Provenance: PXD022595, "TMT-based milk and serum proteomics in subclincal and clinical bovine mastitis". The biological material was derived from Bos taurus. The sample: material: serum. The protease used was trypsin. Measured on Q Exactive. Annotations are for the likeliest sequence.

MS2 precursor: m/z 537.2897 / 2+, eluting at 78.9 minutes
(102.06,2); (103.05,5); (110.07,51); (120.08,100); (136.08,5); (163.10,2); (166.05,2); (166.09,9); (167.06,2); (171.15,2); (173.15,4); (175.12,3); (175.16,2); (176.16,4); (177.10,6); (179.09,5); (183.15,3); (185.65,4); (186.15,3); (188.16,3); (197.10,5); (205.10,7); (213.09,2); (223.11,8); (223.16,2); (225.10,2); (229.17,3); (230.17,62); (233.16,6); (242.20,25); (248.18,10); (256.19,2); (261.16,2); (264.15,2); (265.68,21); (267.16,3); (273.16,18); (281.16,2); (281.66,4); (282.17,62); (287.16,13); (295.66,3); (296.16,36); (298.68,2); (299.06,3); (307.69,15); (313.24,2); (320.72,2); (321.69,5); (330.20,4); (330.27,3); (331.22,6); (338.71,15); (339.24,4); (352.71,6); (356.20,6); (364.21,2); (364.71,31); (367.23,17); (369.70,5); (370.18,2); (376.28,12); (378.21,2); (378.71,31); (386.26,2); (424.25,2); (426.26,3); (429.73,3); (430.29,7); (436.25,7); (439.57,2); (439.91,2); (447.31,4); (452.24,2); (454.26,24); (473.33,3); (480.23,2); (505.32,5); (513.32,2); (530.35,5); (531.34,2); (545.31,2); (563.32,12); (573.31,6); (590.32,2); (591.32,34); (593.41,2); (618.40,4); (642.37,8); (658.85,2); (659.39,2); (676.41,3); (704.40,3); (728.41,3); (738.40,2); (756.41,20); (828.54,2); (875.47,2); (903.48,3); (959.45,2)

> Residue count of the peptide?
Its length is 7 residues.

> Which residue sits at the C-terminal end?
Phenylalanine (F).

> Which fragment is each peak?
immonium H = 110.07; immonium F = 120.08; y1 = 166.09; y2-H2O = 205.10; y2 = 223.11; whole tag = 230.17; b4++ = 352.71; b1 = 367.23; y3 = 370.18; a2 = 426.26; b2-H2O = 436.25; b2 = 454.26; a3 = 563.32; b3-H2O = 573.31; b3 = 591.32; a4 = 676.41; b4 = 704.40

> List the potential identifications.
[+229.1629]-HSHIFGF [98%]

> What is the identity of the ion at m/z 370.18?
The ion at m/z 370.18 is y3, corresponding to the last 3 residues (FGF), charge 1+.

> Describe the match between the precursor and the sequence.
Theoretical m/z = 537.2901, thus error = -0.8 ppm.

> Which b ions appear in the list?
b1, b2, b3 and b4.